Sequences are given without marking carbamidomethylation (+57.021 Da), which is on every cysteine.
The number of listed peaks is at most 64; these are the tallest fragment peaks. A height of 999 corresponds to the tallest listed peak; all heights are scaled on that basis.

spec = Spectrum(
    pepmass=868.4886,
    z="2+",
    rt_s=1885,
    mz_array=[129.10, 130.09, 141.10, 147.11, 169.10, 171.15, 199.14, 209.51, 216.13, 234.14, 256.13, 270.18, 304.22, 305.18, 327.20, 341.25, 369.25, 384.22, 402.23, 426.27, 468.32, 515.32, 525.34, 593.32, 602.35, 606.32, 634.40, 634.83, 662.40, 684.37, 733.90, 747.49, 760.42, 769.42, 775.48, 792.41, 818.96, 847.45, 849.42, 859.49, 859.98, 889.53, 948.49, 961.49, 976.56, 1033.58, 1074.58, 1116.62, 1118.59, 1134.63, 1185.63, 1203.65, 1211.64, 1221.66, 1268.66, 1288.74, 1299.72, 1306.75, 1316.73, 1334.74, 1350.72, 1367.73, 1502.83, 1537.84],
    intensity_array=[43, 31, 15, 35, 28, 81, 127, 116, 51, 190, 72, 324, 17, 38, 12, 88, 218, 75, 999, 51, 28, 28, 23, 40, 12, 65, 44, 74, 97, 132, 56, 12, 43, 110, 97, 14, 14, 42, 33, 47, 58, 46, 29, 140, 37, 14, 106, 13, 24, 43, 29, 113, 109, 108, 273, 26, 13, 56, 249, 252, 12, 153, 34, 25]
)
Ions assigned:
402.23,y(4)
270.18,b(3)
1268.66,y(13)
1334.74,b(14)
1316.73,b(14)-H2O
369.25,b(4)
234.14,y(2)
1367.73,y(14)
961.49,y(10)
684.37,y(14)^2
199.14,b(2)
1203.65,b(13)-H2O
769.42,y(16)^2
1211.64,y(12)
1221.66,b(13)
1074.58,y(11)
662.40,b(7)
775.48,b(8)
341.25,a(4)
171.15,a(2)
384.22,y(4)-H2O
634.83,y(13)^2
256.13,int PAS
606.32,y(12)^2
859.98,precursor-NH3^2
1306.75,a(14)
733.90,y(15)^2
216.13,y(2)-H2O
859.49,precursor-H2O^2
889.53,b(9)
634.40,a(7)
1134.63,b(12)
129.10,y(1)-H2O
760.42,y(8)
847.45,y(9)
305.18,y(3)
976.56,b(10)
147.11,y(1)
1502.83,b(16)
130.09,y(1)-NH3
515.32,y(5)
169.10,int PA
468.32,b(5)
1537.84,y(16)
525.34,b(6)
141.10,int PA-CO
818.96,y(17)^2
1033.58,b(11)
1116.62,b(12)-H2O
747.49,a(8)
327.20,int AVVG
602.35,y(6)
Ranking:
#1 VVAVVGHLNSGTSIPASK - almost certain, 99%
Modifications: none
Calculated monoisotopic mass: 1734.9628 Da
From protein: ABC-type transporter, periplasmic component: HAAT family (livK2, Q0K7B6)

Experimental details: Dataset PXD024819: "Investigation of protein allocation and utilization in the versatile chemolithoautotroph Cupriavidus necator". The sample comes from Cupriavidus necator H16. Recorded for this sample: strain: H16 (DSM 428); genome: GCA_000009285.2; material: whole cells; setting: chemostat steady state; medium: minimal medium, ammonium limitation (fructose carbon source); dilution rate: 0.25 per hour. The enzyme used for digestion was trypsin. Instrument: Q Exactive HF, HCD.